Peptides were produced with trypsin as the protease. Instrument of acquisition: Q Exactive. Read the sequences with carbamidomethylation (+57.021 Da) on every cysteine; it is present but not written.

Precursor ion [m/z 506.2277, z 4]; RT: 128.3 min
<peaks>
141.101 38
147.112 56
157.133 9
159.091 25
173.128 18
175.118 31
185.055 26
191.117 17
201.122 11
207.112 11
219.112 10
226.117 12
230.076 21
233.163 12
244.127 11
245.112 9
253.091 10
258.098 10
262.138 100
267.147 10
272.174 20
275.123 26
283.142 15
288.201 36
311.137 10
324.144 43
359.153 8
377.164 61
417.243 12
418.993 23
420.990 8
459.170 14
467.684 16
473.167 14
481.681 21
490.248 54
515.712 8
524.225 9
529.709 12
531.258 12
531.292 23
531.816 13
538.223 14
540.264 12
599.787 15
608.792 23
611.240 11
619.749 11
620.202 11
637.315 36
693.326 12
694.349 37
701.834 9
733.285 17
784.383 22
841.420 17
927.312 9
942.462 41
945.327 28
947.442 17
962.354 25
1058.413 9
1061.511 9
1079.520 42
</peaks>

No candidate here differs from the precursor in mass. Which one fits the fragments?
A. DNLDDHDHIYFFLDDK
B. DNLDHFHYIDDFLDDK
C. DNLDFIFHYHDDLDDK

Answer A: DNLDDHDHIYFFLDDK.

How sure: 0.99
Annotation:
147.112: y1
230.076: b2
244.127: y2-H2O
245.112: y2-NH3
253.091: int. DH
262.138: y2
283.142: int. YF-CO
311.137: int. YF
359.153: b9³⁺
377.164: y3
473.167: b8-NH3²⁺
481.681: b8²⁺
490.248: y4
529.709: b9-NH3²⁺
538.223: b9²⁺
611.240: b10-NH3²⁺
619.749: b10²⁺
637.315: y5
784.383: y6
945.327: b8-NH3
947.442: y7
962.354: b8
1058.413: b9-NH3